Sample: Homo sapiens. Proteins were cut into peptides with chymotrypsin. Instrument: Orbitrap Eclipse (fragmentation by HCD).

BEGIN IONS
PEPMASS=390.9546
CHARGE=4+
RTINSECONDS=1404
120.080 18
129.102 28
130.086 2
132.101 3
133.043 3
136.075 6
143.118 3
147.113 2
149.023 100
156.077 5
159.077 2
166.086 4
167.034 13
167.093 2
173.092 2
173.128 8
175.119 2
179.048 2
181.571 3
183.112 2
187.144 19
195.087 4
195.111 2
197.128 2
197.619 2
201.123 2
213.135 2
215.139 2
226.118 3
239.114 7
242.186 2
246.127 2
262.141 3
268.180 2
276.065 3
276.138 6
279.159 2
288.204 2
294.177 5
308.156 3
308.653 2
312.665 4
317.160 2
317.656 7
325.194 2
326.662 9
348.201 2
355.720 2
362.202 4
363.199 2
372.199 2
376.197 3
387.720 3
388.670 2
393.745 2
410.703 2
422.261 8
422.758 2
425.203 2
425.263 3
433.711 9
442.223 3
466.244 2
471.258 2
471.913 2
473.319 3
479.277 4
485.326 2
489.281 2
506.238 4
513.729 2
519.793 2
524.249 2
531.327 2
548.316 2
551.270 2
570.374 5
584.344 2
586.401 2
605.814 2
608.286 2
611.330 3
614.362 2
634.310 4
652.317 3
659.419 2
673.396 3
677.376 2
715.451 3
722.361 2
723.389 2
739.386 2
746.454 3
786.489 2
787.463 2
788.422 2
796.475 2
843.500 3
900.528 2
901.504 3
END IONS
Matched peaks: {"immonium F": 120.080, "immonium C(cam)": 133.043, "y1": 166.086, "y4++": 268.180, "b4++": 276.138, "y2": 294.177, "b5-H2O++": 317.656, "b5++": 326.662, "y5++": 348.201, "b6++": 376.197, "b7-NH3++": 425.203, "b7++": 433.711, "b8++": 513.729, "b4": 551.270, "b10++": 634.310, "b5": 652.317}
First choice: HRQETVDC(+57.02)LKKF
How sure: 99%
PTMs: carbamidomethylation on C8
Monoisotopic mass: 1559.7878 Da
Error: +0.9 ppm
Backbone bonds with an ion: 7 of 11
Neutral mass: 1559.789 Da
Peptide ends: one end was not made by the enzyme
Residues the ladder does not order: H1-E4, L9-K10